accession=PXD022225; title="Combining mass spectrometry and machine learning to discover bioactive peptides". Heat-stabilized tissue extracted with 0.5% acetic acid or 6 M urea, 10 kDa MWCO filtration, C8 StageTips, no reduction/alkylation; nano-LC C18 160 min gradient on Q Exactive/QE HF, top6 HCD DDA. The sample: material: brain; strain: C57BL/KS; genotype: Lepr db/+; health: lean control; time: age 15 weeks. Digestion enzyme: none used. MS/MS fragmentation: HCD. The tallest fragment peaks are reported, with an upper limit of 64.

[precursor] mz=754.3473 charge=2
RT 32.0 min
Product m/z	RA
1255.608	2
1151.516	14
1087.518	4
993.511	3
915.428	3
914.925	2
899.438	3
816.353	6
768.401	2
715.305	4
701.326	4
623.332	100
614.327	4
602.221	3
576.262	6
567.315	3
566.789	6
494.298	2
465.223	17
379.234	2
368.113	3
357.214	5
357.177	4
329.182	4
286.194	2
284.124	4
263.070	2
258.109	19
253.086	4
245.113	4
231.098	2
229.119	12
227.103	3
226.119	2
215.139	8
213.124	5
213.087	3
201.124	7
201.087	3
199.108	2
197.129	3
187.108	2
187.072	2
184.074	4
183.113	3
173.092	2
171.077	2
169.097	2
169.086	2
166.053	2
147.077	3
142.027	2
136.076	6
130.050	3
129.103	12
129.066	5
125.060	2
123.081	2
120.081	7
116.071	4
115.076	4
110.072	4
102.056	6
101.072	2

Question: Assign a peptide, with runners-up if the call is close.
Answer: AGEVPARSPGAFDM[Oxidation]S, 0.99

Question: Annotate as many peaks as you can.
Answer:
253.086,y2
368.113,y3
1151.516,y11
576.262,y11^2+
129.066,b2
258.109,b3
357.177,b4
768.401,b8
993.511,b11
1255.608,b13
1087.518,y11-CH4SO
101.072,a2
329.182,a4
102.056,imm E
120.081,imm F

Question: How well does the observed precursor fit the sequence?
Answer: Using the theoretical m/z of 754.3459, one obtains an error of +1.8 ppm.